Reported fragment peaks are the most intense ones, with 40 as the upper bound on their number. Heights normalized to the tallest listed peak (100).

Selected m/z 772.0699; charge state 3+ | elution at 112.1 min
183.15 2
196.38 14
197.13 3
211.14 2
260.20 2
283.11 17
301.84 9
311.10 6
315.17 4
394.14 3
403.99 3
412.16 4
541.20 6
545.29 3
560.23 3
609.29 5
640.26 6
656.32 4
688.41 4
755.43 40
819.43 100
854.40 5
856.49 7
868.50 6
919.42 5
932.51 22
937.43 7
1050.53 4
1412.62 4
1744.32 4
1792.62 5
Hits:
#1 M(diox)FTEVLTTISNIIPLSM(ox)DLK (40%)
Measured neutral mass: 2313.188 Da
Peak assignments: int IP-CO at 183.15, int IP at 211.14, y2 at 260.20, a2 at 283.11, b2 at 311.10, int ISN at 315.17, b3-H2O at 394.14, b3 at 412.16, b4 at 541.20, y5-CH4SO at 545.29, y5 at 609.29, b5 at 640.26, y7-CH4SO at 755.43, y7 at 819.43, b7 at 854.40, y8 at 932.51, b8-H2O at 937.43, b9-H2O at 1050.53

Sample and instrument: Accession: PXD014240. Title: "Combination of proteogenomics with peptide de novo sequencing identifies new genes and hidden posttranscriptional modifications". Sample organism: Sordaria macrospora. Conditions of this sample: strain: R19027 (wild type); genotype: wild type; genome: PRJNA391581; material: mycelium; time: 7 days; medium: BMM liquid medium; method: trypsin digestion, pH 8. Digestion was done with trypsin.